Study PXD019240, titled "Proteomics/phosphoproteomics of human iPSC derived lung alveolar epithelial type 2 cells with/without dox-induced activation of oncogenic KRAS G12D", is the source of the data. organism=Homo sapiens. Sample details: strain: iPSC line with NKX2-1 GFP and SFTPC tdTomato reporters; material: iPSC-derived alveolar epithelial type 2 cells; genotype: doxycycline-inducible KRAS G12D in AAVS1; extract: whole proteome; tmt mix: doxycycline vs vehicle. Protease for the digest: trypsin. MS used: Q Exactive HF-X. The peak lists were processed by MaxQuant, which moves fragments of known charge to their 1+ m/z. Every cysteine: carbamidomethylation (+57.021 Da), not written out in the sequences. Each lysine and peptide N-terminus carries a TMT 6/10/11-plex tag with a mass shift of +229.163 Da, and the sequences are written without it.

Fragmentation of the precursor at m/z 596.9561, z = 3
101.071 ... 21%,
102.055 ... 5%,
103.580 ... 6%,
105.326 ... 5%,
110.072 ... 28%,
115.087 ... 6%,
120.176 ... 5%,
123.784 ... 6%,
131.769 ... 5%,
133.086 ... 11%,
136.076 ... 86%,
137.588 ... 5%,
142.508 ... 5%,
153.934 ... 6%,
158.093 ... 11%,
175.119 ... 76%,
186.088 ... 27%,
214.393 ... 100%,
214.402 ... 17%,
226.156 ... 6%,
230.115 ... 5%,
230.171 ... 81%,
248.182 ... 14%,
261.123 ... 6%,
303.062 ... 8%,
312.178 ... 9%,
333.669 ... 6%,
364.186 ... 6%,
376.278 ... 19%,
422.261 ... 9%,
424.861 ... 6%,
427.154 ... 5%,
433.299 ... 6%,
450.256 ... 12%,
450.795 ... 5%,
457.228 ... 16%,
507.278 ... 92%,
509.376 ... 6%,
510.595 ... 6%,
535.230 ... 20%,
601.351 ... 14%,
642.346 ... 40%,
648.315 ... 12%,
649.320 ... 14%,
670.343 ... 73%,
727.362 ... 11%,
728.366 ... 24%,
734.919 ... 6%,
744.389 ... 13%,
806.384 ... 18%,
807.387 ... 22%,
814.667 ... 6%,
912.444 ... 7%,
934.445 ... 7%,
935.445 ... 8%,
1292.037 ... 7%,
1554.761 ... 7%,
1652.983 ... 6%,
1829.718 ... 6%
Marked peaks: 507.278: b3, 136.076: imm Y, 230.171: tag ion, 175.119: y1, 670.343: b4, 642.346: a4, 186.088: internal GQ, 101.071: imm Q, 535.230: y4, 806.384: y7, 450.256: b2, 648.315: y5, 727.362: b5, 158.093: y1-NH3, 422.261: a2, 935.445: y9 M+1, 934.445: y9, 912.444: b7, 230.115: internal AGT
Ranked matches:
1) GYGYGQGAGTLNMDR: 0.99
Modifications: only the fixed ones
Calculated mass: 1787.8464 Da
Precursor error: +0.1 ppm
Backbone bonds with an ion: 10 of 14
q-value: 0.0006
Source protein: Cysteine and glycine-rich protein 2 (CSRP2, Q16527)
Protein positions: 70-84